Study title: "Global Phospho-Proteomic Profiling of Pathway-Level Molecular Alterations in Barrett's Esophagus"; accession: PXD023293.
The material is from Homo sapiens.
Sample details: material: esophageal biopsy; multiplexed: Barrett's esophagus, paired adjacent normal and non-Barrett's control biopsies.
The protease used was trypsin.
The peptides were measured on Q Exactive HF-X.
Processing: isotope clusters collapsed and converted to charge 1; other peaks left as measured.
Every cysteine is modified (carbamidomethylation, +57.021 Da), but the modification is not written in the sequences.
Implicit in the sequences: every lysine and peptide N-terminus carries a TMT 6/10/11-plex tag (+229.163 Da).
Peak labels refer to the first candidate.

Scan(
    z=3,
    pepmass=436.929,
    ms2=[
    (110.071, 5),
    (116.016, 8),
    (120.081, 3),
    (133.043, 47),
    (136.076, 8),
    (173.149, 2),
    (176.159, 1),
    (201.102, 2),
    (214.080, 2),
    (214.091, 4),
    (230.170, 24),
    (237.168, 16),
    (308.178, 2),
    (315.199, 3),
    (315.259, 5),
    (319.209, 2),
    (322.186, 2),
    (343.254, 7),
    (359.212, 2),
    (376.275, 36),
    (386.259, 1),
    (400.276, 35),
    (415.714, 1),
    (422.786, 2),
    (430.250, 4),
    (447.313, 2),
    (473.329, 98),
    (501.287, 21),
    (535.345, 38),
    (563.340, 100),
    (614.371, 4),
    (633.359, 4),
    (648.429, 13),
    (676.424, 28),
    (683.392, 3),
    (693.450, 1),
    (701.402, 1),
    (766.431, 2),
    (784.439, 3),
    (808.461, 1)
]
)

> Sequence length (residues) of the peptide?
It contains 7 residues.

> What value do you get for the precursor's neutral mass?
The expression (m/z − 1.00728) × 3 evaluates to 1307.765 Da.

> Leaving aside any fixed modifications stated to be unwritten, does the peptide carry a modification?
None.

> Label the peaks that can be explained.
133.043: Imm-C(cam), 136.076: Imm-Y, 230.170: tag ion, 237.168: y2^2, 315.259: a1, 343.254: b1, 376.275: y1, 400.276: b2, 473.329: y2, 535.345: a3, 563.340: b3, 633.359: y3, 648.429: a4, 676.424: b4

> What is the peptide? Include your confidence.
IGYLCPK (0.99)

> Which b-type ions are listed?
b1, b2, b3 and b4.